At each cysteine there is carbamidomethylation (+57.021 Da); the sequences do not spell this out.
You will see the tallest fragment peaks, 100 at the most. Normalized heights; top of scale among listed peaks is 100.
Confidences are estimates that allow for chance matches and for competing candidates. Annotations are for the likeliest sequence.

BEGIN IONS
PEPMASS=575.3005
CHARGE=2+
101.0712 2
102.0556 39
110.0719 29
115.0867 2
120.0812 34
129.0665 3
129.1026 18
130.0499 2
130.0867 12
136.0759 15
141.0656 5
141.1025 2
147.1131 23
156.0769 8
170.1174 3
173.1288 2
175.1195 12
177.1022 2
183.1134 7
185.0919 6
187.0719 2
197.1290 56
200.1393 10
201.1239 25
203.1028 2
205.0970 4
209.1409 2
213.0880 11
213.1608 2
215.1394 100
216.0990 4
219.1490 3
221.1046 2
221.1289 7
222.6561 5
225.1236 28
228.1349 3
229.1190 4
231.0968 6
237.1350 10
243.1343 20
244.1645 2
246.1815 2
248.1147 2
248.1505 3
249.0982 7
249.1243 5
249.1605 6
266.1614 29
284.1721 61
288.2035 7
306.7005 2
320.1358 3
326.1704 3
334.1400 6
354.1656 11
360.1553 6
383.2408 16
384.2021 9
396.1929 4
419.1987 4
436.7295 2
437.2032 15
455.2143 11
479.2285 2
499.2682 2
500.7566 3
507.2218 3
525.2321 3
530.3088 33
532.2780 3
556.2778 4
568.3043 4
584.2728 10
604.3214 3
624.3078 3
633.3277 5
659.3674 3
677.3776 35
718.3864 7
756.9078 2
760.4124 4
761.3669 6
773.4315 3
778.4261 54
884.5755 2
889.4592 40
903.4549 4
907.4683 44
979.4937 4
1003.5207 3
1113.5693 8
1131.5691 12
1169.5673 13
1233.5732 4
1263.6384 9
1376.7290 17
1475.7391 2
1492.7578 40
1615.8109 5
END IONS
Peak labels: 147.1131 = y1, 284.1721 = y2, 383.2408 = y3, 530.3088 = y4, 677.3776 = y5, 778.4261 = y6, 907.4683 = y7, 243.1343 = b2, 129.1026 = y1-H2O, 130.0867 = y1-NH3, 266.1614 = y2-H2O, 760.4124 = y6-H2O, 889.4592 = y7-H2O, 1003.5207 = y8-NH3, 225.1236 = b2-H2O, 354.1656 = b3-H2O, 455.2143 = b4-H2O, 102.0556 = a1, 215.1394 = a2, 203.1028 = ET-CO internal, 209.1409 = VH-CO internal, 213.0880 = ET-H2O internal, 221.1289 = TF-CO internal, 231.0968 = ET internal, 237.1350 = VH internal, 249.1243 = TF internal, 384.2021 = FVH internal, 396.1929 = TFF internal, 525.2321 = ETFF internal, 110.0719 = imm(H), 120.0812 = imm(F)
Candidate: ELETFFVHK (confident, 99%)
Monoisotopic mass: 1148.5866 Da; Mass error: -0.1 ppm; Explained intensity: 61%; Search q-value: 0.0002; Source protein: Putative enoyl-CoA reductase (ENCR, Q57ZC7); Residues: 139-147; Taxon: Trypanosoma brucei; Neutral mass: 1148.586 Da

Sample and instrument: Sample origin: Trypanosoma brucei. Experimental condition: material: cells; time: bloodstream form. Protease: trypsin. The spectra were recorded on Q Exactive. Note that fragments of known charge are reported as if singly charged.